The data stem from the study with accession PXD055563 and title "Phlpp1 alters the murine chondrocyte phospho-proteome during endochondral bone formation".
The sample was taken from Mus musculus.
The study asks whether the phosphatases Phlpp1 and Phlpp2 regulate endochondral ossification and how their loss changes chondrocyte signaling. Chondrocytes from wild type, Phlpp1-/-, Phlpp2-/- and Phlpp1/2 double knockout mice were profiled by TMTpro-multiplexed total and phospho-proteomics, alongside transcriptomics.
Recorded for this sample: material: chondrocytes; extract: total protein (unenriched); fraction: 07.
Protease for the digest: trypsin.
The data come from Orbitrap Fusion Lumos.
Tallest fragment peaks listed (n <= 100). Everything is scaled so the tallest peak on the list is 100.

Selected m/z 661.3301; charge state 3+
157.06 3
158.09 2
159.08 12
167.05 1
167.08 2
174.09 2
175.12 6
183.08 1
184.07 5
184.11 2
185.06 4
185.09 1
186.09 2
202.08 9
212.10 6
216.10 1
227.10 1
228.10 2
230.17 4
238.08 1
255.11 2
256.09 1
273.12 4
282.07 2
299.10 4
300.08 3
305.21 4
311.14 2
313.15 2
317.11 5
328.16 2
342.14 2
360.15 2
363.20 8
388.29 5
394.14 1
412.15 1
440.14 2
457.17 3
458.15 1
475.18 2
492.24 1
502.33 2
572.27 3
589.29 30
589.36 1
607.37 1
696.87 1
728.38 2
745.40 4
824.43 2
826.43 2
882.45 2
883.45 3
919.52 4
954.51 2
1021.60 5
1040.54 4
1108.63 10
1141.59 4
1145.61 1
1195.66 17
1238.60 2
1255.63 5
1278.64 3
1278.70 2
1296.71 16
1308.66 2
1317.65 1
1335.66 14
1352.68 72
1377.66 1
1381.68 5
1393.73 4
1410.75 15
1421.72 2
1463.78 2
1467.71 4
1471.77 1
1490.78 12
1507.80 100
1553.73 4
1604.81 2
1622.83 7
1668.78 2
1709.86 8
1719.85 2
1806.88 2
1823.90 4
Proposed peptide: SANSDPNTSSK(+304.21)PESTR
Reliability: 0.99
Elemental formula: C73[13C]7H133N23[15N]2O33
Monoisotopic mass: 1980.9673 Da
Intensity explained: 65%
Backbone bonds with an ion: 13 of 15
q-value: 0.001
Source protein: General transcription factor 3C polypeptide 1 (Gtf3c1, Q8K284)
Precursor neutral mass: 1980.968 Da
Annotation: 158.09 y(1)-NH3 | 159.08 b(2) | 174.09 NS-CO internal | 175.12 y(1) | 184.07 NS-H2O internal | 184.11 PN-CO internal | 186.09 AN internal | 202.08 NS internal | 212.10 PN internal | 216.10 NT internal | 227.10 PE internal | 255.11 b(3)-H2O | 256.09 b(3)-NH3 | 273.12 b(3) | 299.10 NSD-H2O internal | 305.21 tag ion | 313.15 PNT internal | 317.11 NSD internal | 342.14 b(4)-H2O | 360.15 b(4) | 363.20 y(3) | 457.17 b(5)-H2O | 458.15 b(5)-NH3 | 475.18 b(5) | 492.24 y(4) | 572.27 y(5)-NH3 | 589.29 y(5) | 589.36 SSK(+304.21)-H2O internal | 607.37 SSK(+304.21) internal | 696.87 y(10)-H2O 2+ | 745.40 y(11)-H2O 2+ | 919.52 PNTSSK(+304.21) internal | 1021.60 y(6) | 1108.63 y(7) | 1195.66 y(8) | 1278.70 y(9)-H2O | 1296.71 y(9) | 1393.73 y(10)-NH3 | 1410.75 y(10) | 1490.78 y(11)-NH3 | 1507.80 y(11) | 1604.81 y(12)-H2O | 1622.83 y(12) | 1709.86 y(13) | 1806.88 y(14)-NH3 | 1823.90 y(14)